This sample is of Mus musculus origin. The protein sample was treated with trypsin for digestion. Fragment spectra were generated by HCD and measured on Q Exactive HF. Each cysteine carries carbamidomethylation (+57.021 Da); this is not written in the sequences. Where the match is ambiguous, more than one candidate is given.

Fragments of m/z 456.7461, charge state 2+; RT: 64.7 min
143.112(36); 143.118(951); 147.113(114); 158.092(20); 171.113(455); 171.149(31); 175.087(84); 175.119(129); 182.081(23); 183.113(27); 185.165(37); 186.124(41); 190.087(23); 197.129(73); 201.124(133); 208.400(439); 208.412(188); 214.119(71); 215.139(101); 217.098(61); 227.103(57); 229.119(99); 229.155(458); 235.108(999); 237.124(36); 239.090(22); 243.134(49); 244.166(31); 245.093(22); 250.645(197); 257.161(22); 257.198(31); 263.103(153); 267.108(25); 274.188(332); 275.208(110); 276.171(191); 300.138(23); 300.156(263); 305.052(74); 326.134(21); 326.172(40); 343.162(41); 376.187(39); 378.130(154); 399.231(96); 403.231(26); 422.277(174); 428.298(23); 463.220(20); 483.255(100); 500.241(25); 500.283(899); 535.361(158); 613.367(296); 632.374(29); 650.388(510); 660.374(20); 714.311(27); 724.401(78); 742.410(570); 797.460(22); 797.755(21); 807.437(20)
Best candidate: DFDIFKK
Assignment confidence: 0.99
Competing matches: none in contention
Elemental formula: C44H65N9O12; Precursor error: +2.6 ppm; Share of listed intensity explained: 27%; Bonds covered: 6 of 6; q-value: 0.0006; From protein: Complement C2 (C2, P21180); Location: 276-282; Stretches of unproven order: none
Annotated peaks: 147.11 is y1 | 235.11 is a2 | 245.09 is b2-H2O | 257.20 is y2-H2O | 263.10 is b2 | 275.21 is y2 | 376.19 is int FDI | 378.13 is b3 | 399.23 is y6(2+) | 422.28 is y3 | 535.36 is y4 | 632.37 is y5-H2O | 650.39 is y5 | 797.46 is y6